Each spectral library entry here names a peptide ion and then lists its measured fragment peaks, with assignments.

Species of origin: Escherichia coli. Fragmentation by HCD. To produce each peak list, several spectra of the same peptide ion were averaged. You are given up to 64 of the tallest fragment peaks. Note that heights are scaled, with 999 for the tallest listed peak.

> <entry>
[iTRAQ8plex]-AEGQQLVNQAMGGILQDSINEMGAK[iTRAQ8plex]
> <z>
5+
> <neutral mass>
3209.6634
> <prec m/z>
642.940
|Peak m/z|height|ion|
|:-:|:-:|:-:|
|101.072|483|Imm-Q|
|102.056|342|Imm-E|
|104.054|609|Imm-M|
|129.067|200|GA internal|
|132.078|104||
|136.077|227||
|139.088|86||
|143.101|127||
|145.101|158||
|145.111|100||
|147.110|132||
|149.118|116||
|153.110|97||
|159.093|135||
|166.103|120||
|186.089|182|GQ internal|
|186.113|86||
|201.184|440||
|203.185|111||
|205.192|138||
|216.099|87|QD-CO internal|
|219.195|524||
|221.195|106||
|223.202|124||
|226.083|256||
|228.136|184|IN internal|
|242.151|190|QL internal|
|243.111|305|NQ internal|
|244.094|366|QD internal|
|249.054|91||
|297.122|184||
|305.211|262|tag ion|
|314.148|207|GQQ internal|
|345.690|129||
|354.205|115||
|357.180|139|LQD internal|
|376.250|456|b(1)|
|409.720|365||
|440.280|299||
|451.319|989|y(1)|
|466.264|314||
|505.293|414|b(2)|
|511.759|138||
|522.356|253|y(2)|
|548.372|192||
|562.314|139|b(3)|
|579.379|999|y(3)|
|585.295|91||
|620.813|153||
|636.850|296||
|657.372|116||
|663.858|123||
|672.369|363|b(4)-H2O|
|685.333|317||
|690.373|324|b(4)|
|710.419|315|y(4)|
|741.875|109||
|772.399|116||
|818.435|604|b(5)|
|873.450|148||
|931.520|329|b(6)|
|953.507|160|y(6)|
|1030.589|277|b(7)|
|1144.631|108|b(8)|
Match probability: 0.99

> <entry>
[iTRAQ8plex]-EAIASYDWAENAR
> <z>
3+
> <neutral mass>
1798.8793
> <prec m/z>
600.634
|Peak m/z|height|ion|
|:-:|:-:|:-:|
|101.072|75||
|102.056|84|Imm-E|
|110.072|114||
|130.066|223||
|132.081|89||
|133.043|127||
|136.076|999|Imm-Y|
|139.087|76||
|141.102|75||
|143.101|132||
|145.100|137||
|145.110|75||
|147.109|165||
|149.117|99||
|158.093|98|y(1)-NH3|
|159.092|628|Imm-W|
|161.111|83||
|162.095|154||
|163.098|188||
|163.111|90||
|165.118|88||
|166.102|298||
|169.115|74||
|170.060|85||
|175.120|199|y(1)|
|181.098|100||
|187.089|77||
|187.126|198||
|188.110|69||
|199.108|70||
|201.088|69|AE internal|
|201.183|287||
|203.184|67||
|207.129|124||
|211.181|85||
|219.194|260||
|223.108|110||
|223.201|77||
|233.133|181||
|253.078|131||
|255.086|72||
|259.094|660||
|261.101|254||
|305.210|173|tag ion|
|323.220|84||
|360.199|130|y(3)|
|376.245|65||
|393.162|106||
|404.279|381||
|434.254|407|b(1)|
|435.252|69|b(1) iso1|
|451.318|235||
|489.245|169|y(4)|
|505.290|643|b(2)|
|517.364|112||
|560.280|350|y(5)|
|590.361|88||
|618.375|388|b(3)|
|646.407|238||
|689.410|165|b(4)|
|746.363|224|y(6)|
|758.439|125|b(5)-H2O|
|776.433|98|b(5)|
|861.381|171|y(7)|
Match probability: 0.99

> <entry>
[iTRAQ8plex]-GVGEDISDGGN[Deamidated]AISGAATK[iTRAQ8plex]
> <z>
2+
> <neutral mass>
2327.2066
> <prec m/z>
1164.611
|Peak m/z|height|ion|
|:-:|:-:|:-:|
|139.087|248||
|141.094|173||
|141.103|102||
|143.101|344||
|143.111|95||
|145.100|242||
|145.111|224||
|147.110|339||
|149.117|279||
|157.098|93|VG internal|
|159.105|73||
|161.112|112||
|163.112|80||
|201.184|920||
|203.185|287||
|205.191|403||
|219.195|679||
|221.195|210||
|223.202|340||
|302.100|68|GED internal|
|305.211|330|tag ion|
|334.182|88||
|362.233|913|b(1)|
|433.308|430|a(2)|
|451.317|628|y(1)|
|461.301|692|b(2)|
|518.321|205|b(3)|
|552.367|419|y(2)|
|619.373|87|a(4)|
|623.405|270|y(3)|
|647.367|339|b(4)|
|694.443|111|y(4)|
|751.462|208|y(5)|
|761.394|88||
|762.395|999|b(5)|
|838.494|458|y(6)|
|847.483|86|a(6)|
|875.478|422|b(6)|
|947.492|78||
|951.581|109|y(7)|
|962.526|134|b(7)|
|1022.620|609|y(8)|
|1024.612|42||
|1077.541|611|b(8)|
|1134.567|95|b(9)|
|1137.639|128|y(9)|
|1155.611|122|precursor-H2O++|
|1166.688|301||
|1191.582|183|b(10)|
|1194.662|41|y(10)|
|1251.691|385|y(11)|
|1306.609|599|b(11)|
|1366.716|80|y(12)|
|1377.658|294|b(12)|
|1378.638|177||
|1453.758|157|y(13)|
|1454.741|75|y(13) iso1|
|1490.729|172|b(13)|
|1566.822|102|y(14)|
|1776.840|73|b(17)|
|1867.899|72|y(17)|
|2006.971|59||
|2024.028|331||
|2111.015|86||
Match probability: 0.99